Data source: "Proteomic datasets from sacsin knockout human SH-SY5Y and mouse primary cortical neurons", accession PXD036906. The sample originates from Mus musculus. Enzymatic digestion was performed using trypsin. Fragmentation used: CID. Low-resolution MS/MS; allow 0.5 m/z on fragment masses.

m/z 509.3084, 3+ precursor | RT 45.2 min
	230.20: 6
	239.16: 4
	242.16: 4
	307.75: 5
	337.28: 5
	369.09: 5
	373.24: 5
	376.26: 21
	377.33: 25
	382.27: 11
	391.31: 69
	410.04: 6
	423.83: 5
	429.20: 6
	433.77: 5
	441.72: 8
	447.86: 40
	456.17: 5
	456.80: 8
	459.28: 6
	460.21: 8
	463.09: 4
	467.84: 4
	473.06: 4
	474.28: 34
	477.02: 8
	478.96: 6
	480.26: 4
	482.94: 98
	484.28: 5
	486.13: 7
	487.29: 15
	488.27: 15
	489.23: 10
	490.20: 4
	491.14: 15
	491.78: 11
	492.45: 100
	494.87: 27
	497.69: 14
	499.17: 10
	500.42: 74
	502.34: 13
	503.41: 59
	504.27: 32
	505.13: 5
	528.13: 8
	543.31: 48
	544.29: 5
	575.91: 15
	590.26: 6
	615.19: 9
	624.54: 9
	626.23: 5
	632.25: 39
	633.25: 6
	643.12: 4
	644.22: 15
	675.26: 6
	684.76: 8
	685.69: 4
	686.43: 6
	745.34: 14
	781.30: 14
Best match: (+229.16)-ALETHLQQK(+229.16)
Conf.: 99%
Also possible: none
Modifications: a TMT 6/10/11-plex tag on the N-terminus and a TMT 6/10/11-plex tag on K9 | Molecular formula: C62[13C]8H118N16[15N]2O19 | Monoisotopic mass: 1524.9030 Da | Mass error: +0.3 ppm | Explained intensity: 45% | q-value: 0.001 | Organism: Mus musculus
Peak labels:
y4^2 373.24
y1 376.26
b5-H2O^2 382.27
b5^2 391.31
y5^2 441.72
b6^2 447.86
y6^2 492.45
precursor-H2O^3 503.41
b3 543.31
b3+i 544.29
b8^2 575.91
b4-H2O 626.23
y3 632.25
y3+i 633.25
b4 644.22
y4 745.34
b5 781.30